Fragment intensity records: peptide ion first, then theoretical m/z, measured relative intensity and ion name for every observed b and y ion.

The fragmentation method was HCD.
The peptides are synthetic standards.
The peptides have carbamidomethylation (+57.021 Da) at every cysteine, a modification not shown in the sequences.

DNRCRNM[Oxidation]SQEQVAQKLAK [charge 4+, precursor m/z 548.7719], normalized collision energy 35
147.1128/39 [y1]
218.1499/17 [y2]
230.0771/3 [b2]
321.8010/2 [b7^3]
329.7159/17 [y6^2]
331.2340/19 [y3]
350.8116/2 [b8^3]
351.6587/2 [b5^2]
379.2502/7 [y7^2]
386.1783/2 [b3]
393.4978/2 [b9^3]
408.6801/5 [b6^2]
436.5120/10 [b10^3]
443.2794/1 [y8^2]
459.3289/21 [y4]
479.1982/2 [b11^3]
482.1978/11 [b7^2]
512.2210/3 [b12^3]
525.7138/25 [b8^2]
587.3875/26 [y5]
589.7431/63 [b9^2]
654.2644/100 [b10^2]
658.4246/72 [y6]
658.9792/5 [b16^3]
682.6583/5 [b17^3]
718.2937/90 [b11^2]
757.4930/19 [y7]
767.8279/15 [b12^2]
803.3464/10 [b13^2]
867.3757/9 [b14^2]

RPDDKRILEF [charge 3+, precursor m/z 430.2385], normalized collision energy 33
166.0863/100 [y1]
254.1611/12 [b2]
295.1288/1 [y2]
369.1881/61 [b3]
384.7092/59 [b6^2]
403.2502/4 [y6^2]
441.2512/31 [b7^2]
460.7636/7 [y7^2]
484.2150/74 [b4]
497.7932/41 [b8^2]
562.3146/94 [b9^2]
612.3100/5 [b5]
677.3981/5 [y5]
920.5200/1 [y7]

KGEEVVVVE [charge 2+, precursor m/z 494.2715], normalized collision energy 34
148.0604/97 [y1]
186.1237/1 [b2]
247.1288/58 [y2]
315.1663/4 [b3]
321.6765/3 [b6^2]
346.1973/1 [y3]
444.2089/8 [b4]
543.2773/40 [b5]
642.3457/97 [b6]
741.4141/100 [b7]
840.4825/13 [b8]